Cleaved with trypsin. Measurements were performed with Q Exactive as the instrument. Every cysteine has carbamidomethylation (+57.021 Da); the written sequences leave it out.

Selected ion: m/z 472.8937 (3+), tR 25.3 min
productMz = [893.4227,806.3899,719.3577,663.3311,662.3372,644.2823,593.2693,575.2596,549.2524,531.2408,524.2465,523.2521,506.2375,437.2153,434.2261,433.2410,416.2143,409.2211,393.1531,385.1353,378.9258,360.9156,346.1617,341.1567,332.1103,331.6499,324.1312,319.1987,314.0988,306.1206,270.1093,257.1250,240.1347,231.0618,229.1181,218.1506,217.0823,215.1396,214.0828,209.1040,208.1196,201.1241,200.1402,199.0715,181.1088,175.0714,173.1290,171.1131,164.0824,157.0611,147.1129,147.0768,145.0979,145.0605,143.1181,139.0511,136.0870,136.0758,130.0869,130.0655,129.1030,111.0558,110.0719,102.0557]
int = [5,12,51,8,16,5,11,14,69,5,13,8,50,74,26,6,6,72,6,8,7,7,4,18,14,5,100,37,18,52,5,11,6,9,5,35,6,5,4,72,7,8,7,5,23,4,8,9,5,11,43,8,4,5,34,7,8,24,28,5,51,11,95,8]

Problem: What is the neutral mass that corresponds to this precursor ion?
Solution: From (m/z − 1.00728) × 3 we get 1415.659 Da.

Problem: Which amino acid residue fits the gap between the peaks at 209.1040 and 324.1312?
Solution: The residue mass of aspartate (D) is 115.0269, which matches the gap of 115.0272.

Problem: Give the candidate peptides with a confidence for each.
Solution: {"HADISSSGLDDTAK": 0.99}

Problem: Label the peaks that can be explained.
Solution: 147.1129 y1, 218.1506 y2, 319.1987 y3, 434.2261 y4, 549.2524 y5, 662.3372 y6, 719.3577 y7, 806.3899 y8, 893.4227 y9, 209.1040 b2, 324.1312 b3, 437.2153 b4, 524.2465 b5, 129.1030 y1-H2O, 130.0869 y1-NH3, 200.1402 y2-H2O, 201.1241 y2-NH3, 416.2143 y4-H2O, 531.2408 y5-H2O, 306.1206 b3-H2O, 506.2375 b5-H2O, 593.2693 b6-H2O, 181.1088 a2, 409.2211 a4, 143.1181 int. GL-CO, 145.0605 int. SG, 147.0768 int. SS-CO, 157.0611 int. SS-H2O, 171.1131 int. GL, 175.0714 int. SS, 199.0715 int. DT-H2O, 217.0823 int. DT, 229.1181 int. DI, 231.0618 int. DD, 314.0988 int. DDT-H2O, 332.1103 int. DDT, 110.0719 immonium H